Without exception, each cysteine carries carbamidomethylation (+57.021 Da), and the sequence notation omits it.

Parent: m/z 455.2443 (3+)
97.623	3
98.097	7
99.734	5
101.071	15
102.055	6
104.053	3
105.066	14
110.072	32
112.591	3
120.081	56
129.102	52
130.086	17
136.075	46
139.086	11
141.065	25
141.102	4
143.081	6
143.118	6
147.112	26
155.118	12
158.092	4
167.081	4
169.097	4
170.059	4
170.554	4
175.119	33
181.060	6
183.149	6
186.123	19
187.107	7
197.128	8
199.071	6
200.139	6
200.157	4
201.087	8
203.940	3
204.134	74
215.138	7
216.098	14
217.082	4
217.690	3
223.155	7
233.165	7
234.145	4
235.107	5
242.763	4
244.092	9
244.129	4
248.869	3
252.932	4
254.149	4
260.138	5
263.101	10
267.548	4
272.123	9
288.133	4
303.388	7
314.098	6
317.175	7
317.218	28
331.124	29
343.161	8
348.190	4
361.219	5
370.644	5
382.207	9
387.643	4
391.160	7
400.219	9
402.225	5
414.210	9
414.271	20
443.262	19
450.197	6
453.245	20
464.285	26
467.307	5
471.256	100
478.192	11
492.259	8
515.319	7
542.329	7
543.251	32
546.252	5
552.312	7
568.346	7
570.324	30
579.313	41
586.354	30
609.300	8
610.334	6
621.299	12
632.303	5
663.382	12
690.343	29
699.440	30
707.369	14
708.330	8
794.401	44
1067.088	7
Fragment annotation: 147.112 = y1; 204.134 = y2; 317.218 = y3; 464.285 = y4; 579.313 = y5; 707.369 = y6; 794.401 = y7; 200.139 = b2; 400.219 = b4; 471.256 = b5; 570.324 = b6; 129.102 = y1-H2O; 130.086 = y1-NH3; 186.123 = y2-H2O; 187.107 = y2-NH3; 690.343 = y6-NH3; 254.149 = b3-NH3; 382.207 = b4-H2O; 453.245 = b5-H2O; 552.312 = b6-H2O; 443.262 = a5; 542.329 = a6; 143.081 = internal-AA; 201.087 = internal-AE; 216.098 = internal-SQ; 235.107 = internal-DF-CO; 244.092 = internal-QD; 263.101 = internal-DF; 272.123 = internal-AAE; 331.124 = internal-SQD; 343.161 = internal-AAEA; 391.160 = internal-QDF; 478.192 = internal-SQDF; 101.071 = immonium Q; 102.055 = immonium E; 120.081 = immonium F
ID: KAAEAVSQDFIGK (almost certain)
Formula: C60H98N16O20 | Calculated monoisotopic mass: 1362.7143 Da | Precursor error: -2.4 ppm | Bonds covered: 10 of 12 | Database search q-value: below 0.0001 | Organism: Schistosoma mansoni | Stretches of unproven order: K1-A2, A3-E4

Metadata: Biological source: Schistosoma mansoni. Conditions of this sample: material: esophageal fragment of adult worm; time: adult, 45 days after mouse infection. The enzyme used for digestion was trypsin. What were the spectra measured on? Q Exactive HF.